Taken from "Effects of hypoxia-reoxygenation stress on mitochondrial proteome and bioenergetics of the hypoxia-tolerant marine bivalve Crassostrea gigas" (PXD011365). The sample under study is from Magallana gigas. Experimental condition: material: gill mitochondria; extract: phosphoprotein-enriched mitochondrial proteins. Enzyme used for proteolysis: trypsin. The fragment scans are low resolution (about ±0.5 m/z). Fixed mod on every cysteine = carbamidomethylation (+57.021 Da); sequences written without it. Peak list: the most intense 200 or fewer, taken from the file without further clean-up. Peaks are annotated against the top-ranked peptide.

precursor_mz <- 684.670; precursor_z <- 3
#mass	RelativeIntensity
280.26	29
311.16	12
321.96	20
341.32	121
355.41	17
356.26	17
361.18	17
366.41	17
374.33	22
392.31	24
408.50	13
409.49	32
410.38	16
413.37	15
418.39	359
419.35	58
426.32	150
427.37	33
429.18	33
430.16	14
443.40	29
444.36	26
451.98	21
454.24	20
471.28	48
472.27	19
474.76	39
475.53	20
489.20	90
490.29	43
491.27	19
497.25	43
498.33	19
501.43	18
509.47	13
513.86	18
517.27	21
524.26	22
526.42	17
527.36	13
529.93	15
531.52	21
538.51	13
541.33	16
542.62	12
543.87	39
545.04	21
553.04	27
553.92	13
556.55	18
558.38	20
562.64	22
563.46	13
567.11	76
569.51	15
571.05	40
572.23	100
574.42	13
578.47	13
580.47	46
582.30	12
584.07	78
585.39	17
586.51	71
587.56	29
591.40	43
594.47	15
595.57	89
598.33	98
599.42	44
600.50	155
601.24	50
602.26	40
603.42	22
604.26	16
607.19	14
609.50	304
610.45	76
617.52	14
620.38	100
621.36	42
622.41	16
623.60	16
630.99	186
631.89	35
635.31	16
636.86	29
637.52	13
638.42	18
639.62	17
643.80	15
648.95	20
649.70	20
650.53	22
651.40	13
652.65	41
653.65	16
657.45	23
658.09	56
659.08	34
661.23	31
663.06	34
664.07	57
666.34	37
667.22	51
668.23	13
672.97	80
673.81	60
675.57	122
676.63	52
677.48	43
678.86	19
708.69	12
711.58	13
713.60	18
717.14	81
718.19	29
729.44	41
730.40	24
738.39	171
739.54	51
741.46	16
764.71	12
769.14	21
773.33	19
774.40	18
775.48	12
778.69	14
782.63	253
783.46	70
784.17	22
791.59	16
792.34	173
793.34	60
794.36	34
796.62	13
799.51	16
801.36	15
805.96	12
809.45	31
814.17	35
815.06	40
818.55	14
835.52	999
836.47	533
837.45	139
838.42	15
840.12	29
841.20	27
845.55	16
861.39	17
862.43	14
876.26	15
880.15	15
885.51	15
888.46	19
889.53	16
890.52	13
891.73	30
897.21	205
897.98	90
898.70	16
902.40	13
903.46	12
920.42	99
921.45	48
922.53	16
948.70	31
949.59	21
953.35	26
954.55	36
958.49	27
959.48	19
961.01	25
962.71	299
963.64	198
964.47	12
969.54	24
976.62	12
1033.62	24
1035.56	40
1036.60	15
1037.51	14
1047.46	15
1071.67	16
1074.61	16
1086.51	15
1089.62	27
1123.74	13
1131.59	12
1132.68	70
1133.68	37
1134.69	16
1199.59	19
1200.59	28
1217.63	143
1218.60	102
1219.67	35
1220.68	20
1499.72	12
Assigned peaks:
ion	m/z
y(4)	426.32
y(5) +A	497.25
y(7)++ +PS	341.32
y(8) +G	738.39
y(9) +P	835.52
y(9)++	418.39
y(11) +SL	1035.56
y(12) +P	1132.68
y(13)++ +K	630.99
y(15)++ +GD	717.14
y(16)++ +M	782.63
y(18)++ +ND	897.21
y(18)+++	598.33
y(19)++ +M	962.71
b(3) +KMN	374.33
b(4) +D	489.20
b(5) +M	620.38
b(7) +GD	792.34
b(8) +K	920.42
b(11) +PSL	1217.63
b(11)++	609.50
b(4)-H2O	471.28
b(11)-H2O++	600.50
y(4) isotope	427.37
b(4)-H2O isotope	472.27
y(5) isotope	498.33
b(5) isotope	621.36
y(8) isotope	739.54
b(7) isotope	793.34
y(9) isotope	836.47
b(8) isotope	921.45
y(11) isotope	1036.60
y(12) isotope	1133.68
b(11) isotope	1218.60
First choice: KMNDMGDKPSLPGPSAPGPR, probability 0.99
Mods: none
Cleavages seen: 13 of 19
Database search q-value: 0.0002
From protein: Poly [ADP-ribose] polymerase (A0A8W8IRG6)
Residues: 41-60
Protein's organism: Magallana gigas
Neutral mass: 2050.988 Da
Order not fixed by the main ion series: G6-D7, S10-L11, P14-S15, P17-R20